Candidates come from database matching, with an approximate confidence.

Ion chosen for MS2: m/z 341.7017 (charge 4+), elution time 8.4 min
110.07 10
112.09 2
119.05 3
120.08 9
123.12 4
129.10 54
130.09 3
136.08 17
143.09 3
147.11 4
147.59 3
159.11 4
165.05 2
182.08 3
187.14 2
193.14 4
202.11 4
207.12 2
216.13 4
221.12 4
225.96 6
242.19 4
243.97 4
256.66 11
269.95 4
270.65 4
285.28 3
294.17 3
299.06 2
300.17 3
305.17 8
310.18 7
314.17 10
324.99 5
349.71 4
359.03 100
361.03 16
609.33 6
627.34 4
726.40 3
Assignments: 110.07 imm. H | 112.09 imm. R-NH3 | 120.08 imm. F | 136.08 imm. Y | 147.59 b2^2 | 182.08 y1 | 221.12 b3^2 | 270.65 b4^2 | 294.17 b2 | 305.17 b5-H2O^2 | 310.18 y2 | 314.17 b5^2 | 609.33 b5-H2O | 627.34 b5 | 726.40 b6
Peptide: HRFVSVSKLKY [very high]
From protein: Protein YIF1A (YIF1A, O95070)
Residues: 83-93
Taxon: Homo sapiens
Neutral mass: 1362.778 Da
Residues whose order the peaks leave open: H1-R2, S7-L9

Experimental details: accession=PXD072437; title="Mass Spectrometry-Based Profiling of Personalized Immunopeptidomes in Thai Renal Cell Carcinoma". The analysed material came from Homo sapiens. These are peptides measured without any protease digest. Spectra were acquired on Q Exactive HF.